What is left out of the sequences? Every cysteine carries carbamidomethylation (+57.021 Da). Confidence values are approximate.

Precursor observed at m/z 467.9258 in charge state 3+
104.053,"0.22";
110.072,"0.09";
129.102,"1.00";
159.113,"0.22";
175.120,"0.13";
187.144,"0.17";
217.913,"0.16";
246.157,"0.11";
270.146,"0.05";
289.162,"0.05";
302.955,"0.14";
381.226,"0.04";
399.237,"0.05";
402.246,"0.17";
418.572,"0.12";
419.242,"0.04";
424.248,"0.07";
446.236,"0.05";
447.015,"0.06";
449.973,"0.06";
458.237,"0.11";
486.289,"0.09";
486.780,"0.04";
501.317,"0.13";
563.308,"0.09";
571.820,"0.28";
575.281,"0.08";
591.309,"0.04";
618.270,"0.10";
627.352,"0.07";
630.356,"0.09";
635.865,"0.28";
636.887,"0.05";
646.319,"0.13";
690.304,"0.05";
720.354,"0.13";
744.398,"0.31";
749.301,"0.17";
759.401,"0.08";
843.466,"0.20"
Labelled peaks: y1 +R 175.120; y2 +N 289.162; y3 +L 402.246; y4 +V 501.317; y5 +E 630.356; y6 +N 744.398; y7 +V 843.466; y8^2 +K 486.289; y10^2 +GN 571.820; y11^2 +K 635.865; y11^3 424.248; y10-NH3^2 563.308; y11-NH3^2 627.352; int. GNKV 399.237; imm M 104.053
Putative peptide: MKGNKVNEVLNR
Confidence: near certain
Modified residues: none
Calculated monoisotopic mass: 1400.7558 Da
Precursor mass error: -0.2 ppm
Cleavages seen: 10 of 11
Taxon: Homo sapiens

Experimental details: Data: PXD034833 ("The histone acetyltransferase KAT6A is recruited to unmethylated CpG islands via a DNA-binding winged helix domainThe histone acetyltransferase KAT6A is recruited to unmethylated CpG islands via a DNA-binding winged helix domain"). The sample material stems from Homo sapiens. Conditions of this sample: strain: HEK293; material: cells; extract: FLAG immunoprecipitation. The digestion used trypsin. Peptides were fragmented with HCD and the spectra were recorded on Q Exactive HF.